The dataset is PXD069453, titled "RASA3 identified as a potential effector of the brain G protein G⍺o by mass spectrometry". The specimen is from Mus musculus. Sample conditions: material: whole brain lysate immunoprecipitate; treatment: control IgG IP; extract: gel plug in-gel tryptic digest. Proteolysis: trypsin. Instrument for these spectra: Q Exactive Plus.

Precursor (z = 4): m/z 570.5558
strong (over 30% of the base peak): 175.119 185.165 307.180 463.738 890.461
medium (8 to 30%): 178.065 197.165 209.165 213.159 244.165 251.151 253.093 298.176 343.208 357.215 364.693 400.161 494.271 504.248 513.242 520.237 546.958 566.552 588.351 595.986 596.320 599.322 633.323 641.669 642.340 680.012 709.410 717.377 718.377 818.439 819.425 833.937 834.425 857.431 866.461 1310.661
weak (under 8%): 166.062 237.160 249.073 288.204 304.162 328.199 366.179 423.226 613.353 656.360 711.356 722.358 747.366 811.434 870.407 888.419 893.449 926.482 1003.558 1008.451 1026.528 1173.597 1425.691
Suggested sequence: KIDHFLGDRPTATVN[Deamidated]GGRPAR
Probability correct: 0.99
Modified residues: deamidation on N15 | Precursor mass error: +0.5 ppm | Backbone bonds with an ion: 11 of 20
Ion assignments:
y1	175.119
y3	343.208
y6	613.353
y6 2+	307.180
y7 2+	364.693
y12 2+	599.322
y16 3+	546.958
y17 3+	595.986
y18 3+	641.669
y19 3+	680.012
b3	357.215
b4	494.271
b7	811.434
b8	926.482
b8 2+	463.738
b15 2+	833.937
y6-NH3	596.320
y7-NH3	711.356
b13-NH3 2+	718.377
internal IDH	366.179
internal DHF	400.161
internal IDHF	513.242